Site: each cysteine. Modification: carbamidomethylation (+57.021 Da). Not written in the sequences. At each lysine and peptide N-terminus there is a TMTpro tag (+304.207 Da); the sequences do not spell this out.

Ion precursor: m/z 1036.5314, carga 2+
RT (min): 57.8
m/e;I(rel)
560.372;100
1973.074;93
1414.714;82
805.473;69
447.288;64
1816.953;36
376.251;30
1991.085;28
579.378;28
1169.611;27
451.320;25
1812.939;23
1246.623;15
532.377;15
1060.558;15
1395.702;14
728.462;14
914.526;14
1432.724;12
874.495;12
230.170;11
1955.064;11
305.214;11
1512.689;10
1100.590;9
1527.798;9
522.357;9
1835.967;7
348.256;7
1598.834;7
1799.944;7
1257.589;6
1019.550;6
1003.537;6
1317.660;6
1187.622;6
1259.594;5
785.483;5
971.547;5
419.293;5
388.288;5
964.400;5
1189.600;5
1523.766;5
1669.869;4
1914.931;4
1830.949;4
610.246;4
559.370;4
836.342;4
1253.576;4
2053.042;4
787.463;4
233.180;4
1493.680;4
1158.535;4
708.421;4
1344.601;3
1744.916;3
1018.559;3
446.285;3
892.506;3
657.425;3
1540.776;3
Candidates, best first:
1) AALPAGEGES[Phospho]PEGAK: near certain, 99%
PTMs: phosphorylation on S10
Calculated mass: 2071.0484 Da
Error: -0.1 ppm
Explained intensity: 67%
Backbone bonds with an ion: 14 of 14
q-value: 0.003
From protein: Amphiphysin (Amph, O08838)
Species: Rattus norvegicus
Order not shown by the fragments: none
Fragment annotation: 451.32 -> y1, 522.36 -> y2, 579.38 -> y3, 708.42 -> y4, 805.47 -> y5, 1158.54 -> y8, 1344.60 -> y10, 1512.69 -> y12, 376.25 -> b1, 447.29 -> b2, 560.37 -> b3, 657.43 -> b4, 728.46 -> b5, 785.48 -> b6, 914.53 -> b7, 971.55 -> b8, 1100.59 -> b9, 1493.68 -> b12, 787.46 -> y5-H2O, 874.50 -> y6-H3PO4, 1003.54 -> y7-H3PO4, 1060.56 -> y8-H3PO4, 1189.60 -> y9-H3PO4, 1246.62 -> y10-H3PO4, 1317.66 -> y11-H3PO4, 1414.71 -> y12-H3PO4, 1527.80 -> y13-H3PO4, 1598.83 -> y14-H3PO4, 1169.61 -> b10-H3PO4, 1395.70 -> b12-H3PO4, 1523.77 -> b14-H3PO4, 348.26 -> a1, 419.29 -> a2, 532.38 -> a3, 305.21 -> cleaved tag

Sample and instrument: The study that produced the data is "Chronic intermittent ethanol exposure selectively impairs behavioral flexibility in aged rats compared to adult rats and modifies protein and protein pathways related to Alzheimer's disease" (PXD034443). The sample was sourced from Rattus norvegicus. Recorded for this sample: material: hippocampus; time: young adult (8 weeks old at start); tmt mix: ethanol gavage and water gavage rats; fraction: 14. The protease used was trypsin. Instrument for these spectra: Q Exactive HF.